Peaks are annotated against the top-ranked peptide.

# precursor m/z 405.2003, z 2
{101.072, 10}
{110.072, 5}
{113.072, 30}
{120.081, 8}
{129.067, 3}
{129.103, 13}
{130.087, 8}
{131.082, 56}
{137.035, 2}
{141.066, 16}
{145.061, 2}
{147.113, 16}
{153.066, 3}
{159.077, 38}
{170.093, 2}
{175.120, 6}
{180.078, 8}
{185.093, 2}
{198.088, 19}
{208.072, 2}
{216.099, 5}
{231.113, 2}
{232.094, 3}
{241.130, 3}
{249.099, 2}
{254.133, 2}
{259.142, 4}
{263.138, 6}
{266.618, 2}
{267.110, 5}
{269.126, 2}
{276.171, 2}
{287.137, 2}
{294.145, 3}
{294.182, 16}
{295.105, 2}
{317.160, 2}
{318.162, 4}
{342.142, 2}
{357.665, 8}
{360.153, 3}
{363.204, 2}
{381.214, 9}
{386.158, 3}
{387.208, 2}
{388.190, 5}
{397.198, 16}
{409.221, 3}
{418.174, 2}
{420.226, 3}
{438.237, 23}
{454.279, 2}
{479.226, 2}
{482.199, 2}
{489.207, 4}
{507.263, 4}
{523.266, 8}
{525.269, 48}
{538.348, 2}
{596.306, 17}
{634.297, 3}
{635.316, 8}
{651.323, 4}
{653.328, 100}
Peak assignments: y1 175.120; y3 409.221; y4 523.266; y5 651.323; b2 159.077; b3 287.137; y5-NH3 634.297; y5-H2O^2 317.160; b2-H2O 141.066; b3-H2O 269.126; a2 131.082; a3 259.142; immonium Q 101.072; immonium F 120.081
Likeliest peptide: ASQNSFR, leaning; or ASGAGAGYR, doubtful
Measured neutral mass: 808.386 Da

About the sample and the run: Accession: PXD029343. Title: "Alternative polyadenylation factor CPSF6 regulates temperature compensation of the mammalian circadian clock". The sample was prepared from Homo sapiens. The digesting enzyme was trypsin. Fragmentation was carried out by HCD, with Q Exactive HF as the instrument.